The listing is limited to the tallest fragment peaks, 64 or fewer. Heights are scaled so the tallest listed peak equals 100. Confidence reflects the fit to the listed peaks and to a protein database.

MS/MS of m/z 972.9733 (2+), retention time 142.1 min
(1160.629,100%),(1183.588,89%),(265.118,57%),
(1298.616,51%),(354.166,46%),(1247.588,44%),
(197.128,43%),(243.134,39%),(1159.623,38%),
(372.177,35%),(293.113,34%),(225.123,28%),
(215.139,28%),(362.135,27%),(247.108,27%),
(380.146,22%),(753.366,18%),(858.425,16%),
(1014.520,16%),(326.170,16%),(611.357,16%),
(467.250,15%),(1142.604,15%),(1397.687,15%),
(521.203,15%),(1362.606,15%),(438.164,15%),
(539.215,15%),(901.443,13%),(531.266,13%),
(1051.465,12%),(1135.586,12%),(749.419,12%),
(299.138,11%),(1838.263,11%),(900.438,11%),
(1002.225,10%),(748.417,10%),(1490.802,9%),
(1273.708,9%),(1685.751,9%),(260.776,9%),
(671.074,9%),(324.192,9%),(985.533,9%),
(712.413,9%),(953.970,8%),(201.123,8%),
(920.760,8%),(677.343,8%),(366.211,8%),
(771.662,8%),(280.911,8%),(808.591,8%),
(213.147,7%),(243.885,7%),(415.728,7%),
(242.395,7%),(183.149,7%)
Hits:
#1 EYYTDIPVN[Deamidated]THGFFLK (confidence 0.70)
Precursor neutral mass: 1943.932 Da
Interpreted peaks:
265.12,a2
293.11,b2
326.17,int DIP
362.14,int YTD-H2O
380.15,int YTD
438.16,b3-H2O
539.22,b4-H2O
611.36,y5
748.42,y6
1142.60,y10-H2O
1160.63,y10
1273.71,y11
1685.75,b14

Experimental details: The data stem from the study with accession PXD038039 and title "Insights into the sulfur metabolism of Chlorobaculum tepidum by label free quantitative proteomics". Sample: Chlorobaculum tepidum TLS. Experimental condition: material: whole cell lysate; time: 40 hours post incubation. The peptides result from digestion with trypsin. The peptide ions were fragmented by HCD.